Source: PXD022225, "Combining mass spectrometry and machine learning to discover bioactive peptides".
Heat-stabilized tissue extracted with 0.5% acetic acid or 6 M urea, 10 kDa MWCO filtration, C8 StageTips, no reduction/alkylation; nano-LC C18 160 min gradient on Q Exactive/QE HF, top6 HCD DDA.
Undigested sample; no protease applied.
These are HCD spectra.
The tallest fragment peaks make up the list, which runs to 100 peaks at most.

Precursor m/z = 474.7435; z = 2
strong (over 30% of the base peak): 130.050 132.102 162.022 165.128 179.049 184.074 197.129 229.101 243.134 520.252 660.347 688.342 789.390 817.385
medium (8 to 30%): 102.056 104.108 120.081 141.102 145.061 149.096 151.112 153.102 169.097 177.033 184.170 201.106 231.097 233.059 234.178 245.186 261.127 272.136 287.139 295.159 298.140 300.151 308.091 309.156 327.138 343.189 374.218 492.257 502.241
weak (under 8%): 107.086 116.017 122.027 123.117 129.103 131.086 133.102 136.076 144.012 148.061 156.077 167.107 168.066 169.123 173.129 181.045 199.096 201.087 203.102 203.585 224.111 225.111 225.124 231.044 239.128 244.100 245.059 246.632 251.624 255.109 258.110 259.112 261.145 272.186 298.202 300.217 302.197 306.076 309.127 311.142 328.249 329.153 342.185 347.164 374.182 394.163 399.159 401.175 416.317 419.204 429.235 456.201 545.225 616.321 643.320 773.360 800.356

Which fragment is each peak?
132.10 (y1+ +L) | 261.15 (y2+ +E) | 429.24 (y4+ +PA) | 272.14 (b2+ +RD) | 419.20 (b3+ +F) | 520.25 (b4+ +T) | 309.16 (b5++ +P) | 688.34 (b6+ +A) | 817.39 (b7+ +E) | 243.13 (y2-H2O+) | 255.11 (b2-NH3+) | 502.24 (b4-H2O+) | 251.62 (b4-H2O++) | 300.15 (b5-H2O++) | 800.36 (b7-NH3+) | 492.26 (a4+) | 660.35 (a6+) | 789.39 (a7+) | 298.14 (int. PAE) | 102.06 (imm(E)) | 120.08 (imm(F))

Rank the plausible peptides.
RDFTPAEL
Probability: 0.99
Competing matches: nothing close